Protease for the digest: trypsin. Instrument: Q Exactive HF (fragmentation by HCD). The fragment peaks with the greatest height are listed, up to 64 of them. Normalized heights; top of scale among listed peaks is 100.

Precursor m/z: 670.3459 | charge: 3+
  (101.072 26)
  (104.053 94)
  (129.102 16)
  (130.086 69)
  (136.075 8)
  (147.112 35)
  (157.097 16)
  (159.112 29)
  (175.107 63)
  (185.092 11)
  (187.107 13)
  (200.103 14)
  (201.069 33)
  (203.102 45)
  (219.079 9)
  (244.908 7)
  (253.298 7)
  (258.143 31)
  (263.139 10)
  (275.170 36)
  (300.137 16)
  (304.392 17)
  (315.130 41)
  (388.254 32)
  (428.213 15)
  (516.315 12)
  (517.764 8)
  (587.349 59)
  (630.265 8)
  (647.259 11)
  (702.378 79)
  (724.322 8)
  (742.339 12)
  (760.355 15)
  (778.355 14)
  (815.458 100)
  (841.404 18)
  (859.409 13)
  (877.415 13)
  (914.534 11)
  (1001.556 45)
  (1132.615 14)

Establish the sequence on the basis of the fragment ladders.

Precursor record: m/z 670.3459 | charge 3+ | neutral mass 2008.016 Da.

In the y series, reading runs from the C-terminus and begins at water plus a proton (19.018):
y1 147.112: +128.094 = K
y2 275.170: +128.058 = Q
y3 388.254: +113.084 = L/I
y4 516.315: +128.061 = Q
y5 587.349: +71.034 = A
y6 702.378: +115.029 = D
y7 815.458: +113.080 = L/I
y8 914.534: +99.076 = V
y9 1001.556: +87.022 = S
Step from the last y ion to MH+: 1007.47 = unidentified residues

Starting from a proton (1.007), the b series reads from the N-terminus:
b2 203.102: +202.095 = a gap that fits A + M, or C + V, or T + T (order open)
b 778.355: +575.253 = unidentified residues
b 877.415: +99.060 = V

From b 877.415, y 1001.556 and the neutral mass: 131.06 = M

So far the sequence reads {202.095}{575.253}VMSVLDAQLQK, with masses in place of the unread parts. Mass does not tell L from I, so L stands for either.

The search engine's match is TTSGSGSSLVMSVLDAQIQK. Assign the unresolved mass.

The gap of 202.095 is TT, calculated 202.095.
The gap of 575.253 is SGSGSSL, calculated 575.255.
Calculated mass 2008.015 Da; observed 2008.016 Da.

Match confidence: 99%
Ion assignments: {"Imm-Q": 101.072, "Imm-M": 104.053, "y1-H2O": 129.102, "y1-NH3": 130.086, "y1": 147.112, "int(SV-CO)": 159.112, "a2": 175.107, "b2-H2O": 185.092, "int(SV)": 187.107, "int(AQ)": 200.103, "int(MS-H2O)": 201.069, "b2": 203.102, "int(MS)": 219.079, "y2-NH3": 258.143, "y2": 275.170, "int(DAQ)": 315.130, "y3": 388.254, "int(LDAQ)": 428.213, "y4": 516.315, "y5": 587.349, "b8-H2O": 647.259, "y6": 702.378, "b9": 778.355, "y7": 815.458, "b10-H2O": 859.409, "b10": 877.415, "y8": 914.534, "y9": 1001.556}